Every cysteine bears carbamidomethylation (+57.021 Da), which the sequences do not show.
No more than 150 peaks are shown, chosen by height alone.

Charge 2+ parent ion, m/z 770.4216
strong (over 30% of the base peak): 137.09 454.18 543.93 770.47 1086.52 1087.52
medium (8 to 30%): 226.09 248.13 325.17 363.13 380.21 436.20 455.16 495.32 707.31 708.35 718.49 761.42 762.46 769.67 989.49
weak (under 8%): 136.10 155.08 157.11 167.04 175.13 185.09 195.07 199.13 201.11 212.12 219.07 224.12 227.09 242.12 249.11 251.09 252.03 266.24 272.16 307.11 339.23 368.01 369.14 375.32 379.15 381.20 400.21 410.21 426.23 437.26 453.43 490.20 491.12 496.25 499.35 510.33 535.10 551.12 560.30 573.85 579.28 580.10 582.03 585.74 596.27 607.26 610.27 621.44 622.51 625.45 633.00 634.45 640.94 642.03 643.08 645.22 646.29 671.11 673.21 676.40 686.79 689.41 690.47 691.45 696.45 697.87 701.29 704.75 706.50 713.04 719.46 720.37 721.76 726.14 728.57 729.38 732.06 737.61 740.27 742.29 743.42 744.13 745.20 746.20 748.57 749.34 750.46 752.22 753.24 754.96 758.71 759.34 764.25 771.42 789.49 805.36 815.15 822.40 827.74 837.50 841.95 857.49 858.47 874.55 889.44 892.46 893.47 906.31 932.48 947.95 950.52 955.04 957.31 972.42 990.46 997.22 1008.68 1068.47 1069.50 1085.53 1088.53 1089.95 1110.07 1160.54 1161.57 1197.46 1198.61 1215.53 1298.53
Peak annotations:
y1-H2O: 137.09
y1: 155.08
b3-H2O: 307.11
b3: 325.17
y3-NH3: 363.13
y3: 380.21
y3 13C: 381.20
a4: 426.23
b4-H2O: 436.20
b4: 454.18
b4 13C: 455.16
y4-H2O: 490.20
y9^2+: 495.32
y10^2+: 543.93
a7: 707.31
y6: 718.49
y6 13C: 719.46
p-H2O^2+: 761.42
b8: 822.40
y8: 892.46
y8 13C: 893.47
y9: 989.49
y9 13C: 990.46
y10-NH3: 1069.50
y10: 1086.52
y10 13C: 1087.52
b11: 1160.54
b11 13C: 1161.57
y11-NH3: 1198.61
Sequence: TSK[Label:13C(6)15N(2)]EPPSSPLQPQK[Label:13C(6)15N(2)]
Assignment confidence: 0.99
Modifications: a heavy SILAC label on K3 and a heavy SILAC label on K14; Precursor mass error: +0.7 ppm; From protein: La-related protein 4B (LARP4B, Q92615); Location: 657-670; Neutral mass: 1538.829 Da

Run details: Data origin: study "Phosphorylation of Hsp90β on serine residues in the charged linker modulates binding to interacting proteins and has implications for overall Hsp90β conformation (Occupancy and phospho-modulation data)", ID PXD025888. Sample organism: Homo sapiens. What were the spectra measured on? Orbitrap Fusion. Expect fragment mass errors of up to 0.5 m/z.